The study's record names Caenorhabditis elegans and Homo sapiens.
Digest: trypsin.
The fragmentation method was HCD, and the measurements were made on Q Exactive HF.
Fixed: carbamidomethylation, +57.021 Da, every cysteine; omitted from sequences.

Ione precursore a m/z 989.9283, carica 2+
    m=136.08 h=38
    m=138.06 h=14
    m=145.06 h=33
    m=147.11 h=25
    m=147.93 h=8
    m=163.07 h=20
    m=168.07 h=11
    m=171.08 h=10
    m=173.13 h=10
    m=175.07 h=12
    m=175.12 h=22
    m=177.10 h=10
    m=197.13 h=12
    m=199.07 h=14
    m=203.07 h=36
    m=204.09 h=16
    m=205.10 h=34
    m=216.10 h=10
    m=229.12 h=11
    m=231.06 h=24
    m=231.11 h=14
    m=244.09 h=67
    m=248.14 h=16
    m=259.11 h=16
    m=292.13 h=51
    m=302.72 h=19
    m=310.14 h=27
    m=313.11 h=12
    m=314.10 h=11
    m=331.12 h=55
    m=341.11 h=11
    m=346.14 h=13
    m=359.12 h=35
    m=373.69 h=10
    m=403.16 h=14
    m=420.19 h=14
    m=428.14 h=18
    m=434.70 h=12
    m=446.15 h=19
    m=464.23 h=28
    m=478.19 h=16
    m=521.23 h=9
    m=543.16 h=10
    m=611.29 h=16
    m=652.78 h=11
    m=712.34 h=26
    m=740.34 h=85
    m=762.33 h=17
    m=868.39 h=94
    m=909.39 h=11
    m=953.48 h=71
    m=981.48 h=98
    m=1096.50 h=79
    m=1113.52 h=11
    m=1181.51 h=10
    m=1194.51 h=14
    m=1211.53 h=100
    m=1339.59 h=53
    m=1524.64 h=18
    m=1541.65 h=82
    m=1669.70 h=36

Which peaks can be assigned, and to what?
163.07 y_2 +GS, 310.14 y_3 +F, 145.06 b_2 +GS, 464.23 b_4 +YR, 611.29 b_5 +F, 740.34 b_6 +E, 868.39 b_7 +Q, 981.48 b_8 +I, 1096.50 b_9 +D, 1211.53 b_10 +D, 1339.59 b_11 +Q, 1541.65 b_13 +SD, 1669.70 b_14 +Q, 292.13 y_3-H2O, 420.19 y_4-H2O, 909.39 y_15-NH3(2+), 1194.51 b_10-NH3, 1524.64 b_13-NH3, 762.33 b_13-H2O(2+), 712.34 a_6, 953.48 a_8, 175.07 int SD-CO, 177.10 int FG-CO, 203.07 int SD, 205.10 int FG, 216.10 int QS, 229.12 int ID, 231.06 int DD, 244.09 int DQ, 313.11 int DQS-H2O, 331.12 int DQS, 359.12 int DDQ, 446.15 int DDQS, 478.19 int SDQF, 136.08 imm. Y

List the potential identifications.
GSYRFEQIDDQSDQFGS, firm